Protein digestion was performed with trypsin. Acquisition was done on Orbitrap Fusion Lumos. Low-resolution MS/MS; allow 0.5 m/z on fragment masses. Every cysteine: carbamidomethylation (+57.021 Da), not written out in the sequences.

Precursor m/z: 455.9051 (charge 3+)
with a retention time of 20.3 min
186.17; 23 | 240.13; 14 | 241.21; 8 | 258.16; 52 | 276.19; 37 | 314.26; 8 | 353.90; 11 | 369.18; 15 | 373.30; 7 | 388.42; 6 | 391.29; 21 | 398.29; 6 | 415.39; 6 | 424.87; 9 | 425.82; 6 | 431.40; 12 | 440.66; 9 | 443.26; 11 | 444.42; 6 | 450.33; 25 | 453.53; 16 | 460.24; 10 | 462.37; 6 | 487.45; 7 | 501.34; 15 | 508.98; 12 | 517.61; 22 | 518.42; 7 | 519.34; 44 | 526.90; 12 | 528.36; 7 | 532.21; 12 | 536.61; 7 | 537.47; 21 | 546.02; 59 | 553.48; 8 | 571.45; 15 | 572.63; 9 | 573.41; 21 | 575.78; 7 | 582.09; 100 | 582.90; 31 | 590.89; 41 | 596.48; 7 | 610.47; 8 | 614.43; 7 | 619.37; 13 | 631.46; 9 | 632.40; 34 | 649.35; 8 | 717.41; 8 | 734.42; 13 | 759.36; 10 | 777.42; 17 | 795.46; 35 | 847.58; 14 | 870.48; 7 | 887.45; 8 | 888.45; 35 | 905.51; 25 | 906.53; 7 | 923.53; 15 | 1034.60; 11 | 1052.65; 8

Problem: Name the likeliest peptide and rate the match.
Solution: GKQEQYLKDEK
Probability: 99%

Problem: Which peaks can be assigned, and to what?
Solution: {"276.19": "y2", "391.29": "y3", "519.34": "y4", "632.40": "y5", "795.46": "y6", "398.29": "y6^2", "923.53": "y7", "462.37": "y7^2", "1052.65": "y8", "526.90": "y8^2", "590.89": "y9^2", "186.17": "b2", "314.26": "b3", "443.26": "b4", "571.45": "b5", "734.42": "b6", "847.58": "b7", "546.02": "b9^2", "610.47": "b10^2", "258.16": "y2-18", "373.30": "y3-18", "501.34": "y4-18", "614.43": "y5-18", "777.42": "y6-18", "905.51": "y7-18", "1034.60": "y8-18", "717.41": "b6-17", "450.33": "prec-18^3"}

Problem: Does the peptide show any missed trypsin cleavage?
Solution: Yes, 2: after K2 and K8.

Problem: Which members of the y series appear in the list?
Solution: y2, y3, y4, y5, y6, y7, y8 and y9.

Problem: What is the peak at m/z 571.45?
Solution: The identity of the m/z 571.45 peak is b5: the first 5 residues (GKQEQ), charge 1+.

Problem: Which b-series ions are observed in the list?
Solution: b2, b3, b4, b5, b6, b7, b9 and b10.